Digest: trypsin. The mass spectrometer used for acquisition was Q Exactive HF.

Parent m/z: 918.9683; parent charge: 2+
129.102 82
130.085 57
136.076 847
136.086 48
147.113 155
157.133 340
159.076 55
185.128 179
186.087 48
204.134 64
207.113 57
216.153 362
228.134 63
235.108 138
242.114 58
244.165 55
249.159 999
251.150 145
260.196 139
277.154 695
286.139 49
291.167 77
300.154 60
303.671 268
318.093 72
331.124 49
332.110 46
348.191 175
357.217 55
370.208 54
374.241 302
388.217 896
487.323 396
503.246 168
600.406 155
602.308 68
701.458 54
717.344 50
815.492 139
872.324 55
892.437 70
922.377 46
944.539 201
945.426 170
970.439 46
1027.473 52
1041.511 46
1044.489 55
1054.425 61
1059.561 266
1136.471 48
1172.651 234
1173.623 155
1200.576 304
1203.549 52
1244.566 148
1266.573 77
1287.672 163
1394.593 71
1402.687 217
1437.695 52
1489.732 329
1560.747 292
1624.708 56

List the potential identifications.
#1 IYASN(deam)DLDENTILNLK | very high

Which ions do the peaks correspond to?
129.10	y1-H2O
130.09	y1-NH3
136.08	immonium Y
147.11	y1
159.08	internal AS
207.11	internal YA-CO
228.13	internal LN
235.11	internal YA
249.16	a2
260.20	y2
277.15	b2
318.09	internal SN(deam)D
348.19	b3
357.22	y3-NH3
374.24	y3
487.32	y4
600.41	y5
701.46	y6
815.49	y7
944.54	y8
1059.56	y9
1136.47	b10
1172.65	y10
1287.67	y11
1402.69	y12
1489.73	y13

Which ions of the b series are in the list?
b2, b3 and b10.

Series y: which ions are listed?
y1, y2, y3, y4, y5, y6, y7, y8, y9, y10, y11, y12 and y13.